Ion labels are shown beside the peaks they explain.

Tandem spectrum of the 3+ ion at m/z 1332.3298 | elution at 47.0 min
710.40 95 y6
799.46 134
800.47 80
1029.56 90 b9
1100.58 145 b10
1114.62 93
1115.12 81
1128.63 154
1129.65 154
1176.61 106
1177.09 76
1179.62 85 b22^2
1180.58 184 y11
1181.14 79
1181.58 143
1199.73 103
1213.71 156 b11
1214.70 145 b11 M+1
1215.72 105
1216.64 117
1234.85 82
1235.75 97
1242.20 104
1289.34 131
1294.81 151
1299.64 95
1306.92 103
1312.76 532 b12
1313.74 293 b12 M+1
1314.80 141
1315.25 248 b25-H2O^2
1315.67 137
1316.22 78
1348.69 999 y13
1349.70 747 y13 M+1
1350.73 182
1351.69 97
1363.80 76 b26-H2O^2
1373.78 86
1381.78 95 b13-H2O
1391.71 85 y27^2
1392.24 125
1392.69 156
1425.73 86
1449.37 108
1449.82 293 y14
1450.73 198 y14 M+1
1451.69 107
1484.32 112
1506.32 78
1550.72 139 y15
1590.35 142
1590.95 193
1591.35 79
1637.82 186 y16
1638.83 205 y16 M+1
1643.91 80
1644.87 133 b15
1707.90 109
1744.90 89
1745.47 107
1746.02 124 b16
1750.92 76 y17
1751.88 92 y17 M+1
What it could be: {"LDEIISTQEALVSNMTALDTVLSTTPAGGNLETADFEK": "90%"}
PTMs: none | Molecular formula: C171H280N42O65S | Calculated monoisotopic mass: 3993.9616 Da | Precursor mass error: +1.5 ppm | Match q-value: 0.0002 | Neutral mass: 3993.968 Da

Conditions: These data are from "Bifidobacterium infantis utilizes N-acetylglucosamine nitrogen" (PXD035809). The study covers Bifidobacterium longum subsp. infantis and Bifidobacterium longum subsp. infantis ATCC 15697 = JCM 1222 = DSM 20088. Proteins were proteolysed with trypsin. Spectrometer: Orbitrap Fusion. Fragments were measured at unit resolution, so match them within 0.5 m/z.